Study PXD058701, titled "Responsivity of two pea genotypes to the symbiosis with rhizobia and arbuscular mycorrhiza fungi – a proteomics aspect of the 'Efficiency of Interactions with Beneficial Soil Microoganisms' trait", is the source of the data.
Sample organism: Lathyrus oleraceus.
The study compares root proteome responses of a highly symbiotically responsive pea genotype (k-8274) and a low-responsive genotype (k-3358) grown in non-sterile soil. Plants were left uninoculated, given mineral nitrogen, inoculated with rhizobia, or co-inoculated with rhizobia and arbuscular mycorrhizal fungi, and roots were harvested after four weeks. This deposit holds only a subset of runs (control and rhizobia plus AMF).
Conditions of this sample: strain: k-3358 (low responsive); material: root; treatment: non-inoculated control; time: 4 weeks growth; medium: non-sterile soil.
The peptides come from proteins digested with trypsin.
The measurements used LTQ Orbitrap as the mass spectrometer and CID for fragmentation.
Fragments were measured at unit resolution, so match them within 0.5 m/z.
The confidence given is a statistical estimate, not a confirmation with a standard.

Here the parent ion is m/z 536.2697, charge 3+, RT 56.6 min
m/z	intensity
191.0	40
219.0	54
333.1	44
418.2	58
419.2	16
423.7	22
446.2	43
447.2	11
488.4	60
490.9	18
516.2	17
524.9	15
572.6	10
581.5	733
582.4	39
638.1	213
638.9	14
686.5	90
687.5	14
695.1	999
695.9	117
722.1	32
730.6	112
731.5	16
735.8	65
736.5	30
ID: FANISVENTEGNRR, probability 90%
Mods: none | Molecular formula: C66H107N23O24 | Order not shown by the fragments: S5-V6, N8-R14
Peak annotations: [(423.7, "y7²⁺"), (488.4, "y8²⁺"), (581.5, "y10²⁺"), (638.1, "y11²⁺"), (695.1, "y12²⁺"), (730.6, "y13²⁺"), (219.0, "b2"), (333.1, "b3"), (446.2, "b4"), (191.0, "a2"), (418.2, "a4"), (447.2, "b4 isotope")]